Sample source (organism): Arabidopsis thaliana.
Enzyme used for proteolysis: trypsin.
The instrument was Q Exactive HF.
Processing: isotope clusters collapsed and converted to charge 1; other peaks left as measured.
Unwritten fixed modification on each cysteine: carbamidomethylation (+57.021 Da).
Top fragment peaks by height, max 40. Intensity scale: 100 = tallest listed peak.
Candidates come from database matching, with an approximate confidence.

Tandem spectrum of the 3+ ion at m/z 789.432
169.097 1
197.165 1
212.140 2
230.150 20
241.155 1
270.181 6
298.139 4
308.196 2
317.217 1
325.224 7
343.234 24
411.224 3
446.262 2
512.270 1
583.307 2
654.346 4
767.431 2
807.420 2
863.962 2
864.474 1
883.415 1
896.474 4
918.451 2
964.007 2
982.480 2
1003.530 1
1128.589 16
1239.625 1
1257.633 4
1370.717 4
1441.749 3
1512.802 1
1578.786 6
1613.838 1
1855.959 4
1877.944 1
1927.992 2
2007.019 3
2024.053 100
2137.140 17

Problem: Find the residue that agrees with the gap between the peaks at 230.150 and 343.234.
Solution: The gap equals 113.084 and corresponds to leucine or isoleucine (L/I), which has a residue mass of 113.084.

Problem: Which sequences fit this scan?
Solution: TKIPAELTAALEPIKDNDEAVK
ID confidence: 99%

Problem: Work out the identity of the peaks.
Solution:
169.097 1 int. PA
197.165 1 ?
212.140 2 b2-H2O
230.150 20 b2
241.155 1 ?
270.181 6 ?
298.139 4 int. PAE
308.196 2 ?
317.217 1 y3
325.224 7 b3-H2O
343.234 24 b3
411.224 3 int. IPAE
446.262 2 y4
512.270 1 int. PAELT
583.307 2 int. PAELTA
654.346 4 ?
767.431 2 ?
807.420 2 y15^2
863.962 2 y16^2
864.474 1 ?
883.415 1 ?
896.474 4 ?
918.451 2 y8
964.007 2 y18^2
982.480 2 ?
1003.530 1 y19-H2O^2
1128.589 16 y10
1239.625 1 y11-H2O
1257.633 4 y11
1370.717 4 y12
1441.749 3 y13
1512.802 1 y14
1578.786 6 ?
1613.838 1 y15
1855.959 4 y17
1877.944 1 ?
1927.992 2 ?
2007.019 3 y19-NH3
2024.053 100 y19
2137.140 17 y20

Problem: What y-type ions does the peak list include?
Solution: y3, y4, y8, y10, y11, y12, y13, y14, y15, y16, y17, y18, y19 and y20.

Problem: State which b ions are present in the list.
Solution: b2 and b3.

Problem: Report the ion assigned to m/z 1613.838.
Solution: m/z 1613.838 is labelled y15, which refers to the last 15 residues (TAALEPIKDNDEAVK), charge 1+.